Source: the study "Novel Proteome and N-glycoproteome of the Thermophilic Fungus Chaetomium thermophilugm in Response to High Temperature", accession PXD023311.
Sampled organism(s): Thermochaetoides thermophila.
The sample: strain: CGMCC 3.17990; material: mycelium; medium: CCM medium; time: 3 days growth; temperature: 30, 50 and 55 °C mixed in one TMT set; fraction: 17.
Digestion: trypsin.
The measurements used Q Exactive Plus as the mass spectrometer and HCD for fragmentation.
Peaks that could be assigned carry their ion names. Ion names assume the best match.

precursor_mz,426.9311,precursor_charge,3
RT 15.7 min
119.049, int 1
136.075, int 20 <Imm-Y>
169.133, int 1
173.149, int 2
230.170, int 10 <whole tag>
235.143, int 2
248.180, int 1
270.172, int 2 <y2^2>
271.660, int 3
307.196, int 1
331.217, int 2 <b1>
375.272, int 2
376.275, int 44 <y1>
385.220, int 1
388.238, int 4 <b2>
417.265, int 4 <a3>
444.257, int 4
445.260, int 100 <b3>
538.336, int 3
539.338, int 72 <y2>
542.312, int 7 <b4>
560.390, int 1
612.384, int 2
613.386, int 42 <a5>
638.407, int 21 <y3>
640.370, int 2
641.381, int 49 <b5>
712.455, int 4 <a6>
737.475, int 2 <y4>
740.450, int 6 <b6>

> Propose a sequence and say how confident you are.
1. [+229.1629]-TGGPVVYK[+229.1629] | confident, 99%

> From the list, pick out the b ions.
b1, b2, b3, b4, b5 and b6.

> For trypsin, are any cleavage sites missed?
Count: 0.

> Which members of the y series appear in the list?
y1, y2, y3 and y4.

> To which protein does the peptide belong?
alcohol dehydrogenase (CTHT_0004620, G0RXX4, Chaetomium thermophilum), residues 18 to 25.